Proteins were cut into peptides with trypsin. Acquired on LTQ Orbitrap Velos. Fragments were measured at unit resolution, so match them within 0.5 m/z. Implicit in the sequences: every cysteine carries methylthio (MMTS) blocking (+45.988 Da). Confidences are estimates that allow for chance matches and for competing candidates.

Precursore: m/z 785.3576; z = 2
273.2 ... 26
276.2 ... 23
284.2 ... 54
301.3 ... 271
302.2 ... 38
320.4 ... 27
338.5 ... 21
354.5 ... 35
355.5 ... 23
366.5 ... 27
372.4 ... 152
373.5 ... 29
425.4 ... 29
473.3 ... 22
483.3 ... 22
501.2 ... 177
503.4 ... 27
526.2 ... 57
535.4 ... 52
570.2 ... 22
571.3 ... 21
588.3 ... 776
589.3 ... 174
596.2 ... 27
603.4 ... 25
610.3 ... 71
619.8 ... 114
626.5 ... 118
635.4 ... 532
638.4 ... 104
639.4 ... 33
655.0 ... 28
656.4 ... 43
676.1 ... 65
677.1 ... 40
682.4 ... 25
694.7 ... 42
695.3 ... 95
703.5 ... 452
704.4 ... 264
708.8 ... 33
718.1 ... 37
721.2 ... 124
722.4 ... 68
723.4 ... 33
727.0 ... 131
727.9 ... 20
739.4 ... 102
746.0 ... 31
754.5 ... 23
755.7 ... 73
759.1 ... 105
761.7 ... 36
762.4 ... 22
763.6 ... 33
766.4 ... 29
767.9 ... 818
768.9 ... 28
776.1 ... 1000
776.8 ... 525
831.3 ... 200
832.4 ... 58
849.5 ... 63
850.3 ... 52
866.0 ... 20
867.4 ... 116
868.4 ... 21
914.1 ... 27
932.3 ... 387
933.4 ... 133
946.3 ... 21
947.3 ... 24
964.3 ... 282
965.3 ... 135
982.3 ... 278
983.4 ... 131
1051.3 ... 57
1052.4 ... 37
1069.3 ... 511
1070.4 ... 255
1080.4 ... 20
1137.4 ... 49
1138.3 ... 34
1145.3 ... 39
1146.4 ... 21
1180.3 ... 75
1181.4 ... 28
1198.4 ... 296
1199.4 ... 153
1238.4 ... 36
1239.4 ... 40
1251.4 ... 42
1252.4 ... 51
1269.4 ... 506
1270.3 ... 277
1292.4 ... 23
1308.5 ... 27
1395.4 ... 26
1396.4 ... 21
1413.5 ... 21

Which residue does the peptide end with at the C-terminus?
That is arginine (R).

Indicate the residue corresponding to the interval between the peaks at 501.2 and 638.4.
The step is 137.2; histidine (H) has residue mass 137.1 and matches it.

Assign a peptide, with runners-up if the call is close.
1. YHAEHTKDYYSR (very strong)

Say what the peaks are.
[(273.2, "a2"), (301.3, "b2"), (372.4, "b3"), (373.5, "b3 isotope"), (501.2, "b4"), (570.2, "y4-H2O"), (588.3, "y4"), (589.3, "y4 isotope"), (610.3, "a5"), (626.5, "y10-H2O^2"), (635.4, "y10^2"), (638.4, "b5"), (639.4, "b5 isotope"), (703.5, "y5 or y11^2"), (721.2, "b6-H2O"), (739.4, "b6"), (776.1, "precursor-H2O^2"), (831.3, "y6"), (832.4, "y6 isotope"), (849.5, "b7-H2O"), (867.4, "b7"), (868.4, "b7 isotope"), (932.3, "y7"), (933.4, "y7 isotope"), (964.3, "b8-H2O"), (982.3, "b8"), (983.4, "b8 isotope"), (1069.3, "y8"), (1070.4, "y8 isotope"), (1145.3, "b9"), (1146.4, "b9 isotope"), (1198.4, "y9"), (1199.4, "y9 isotope"), (1251.4, "y10-H2O"), (1269.4, "y10"), (1270.3, "y10 isotope"), (1308.5, "b10"), (1395.4, "b11"), (1396.4, "b11 isotope")]

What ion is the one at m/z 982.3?
The m/z 982.3 peak is b8, meaning the first 8 residues (YHAEHTKD), charge 1+.

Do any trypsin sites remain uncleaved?
The peptide has 1, after K7.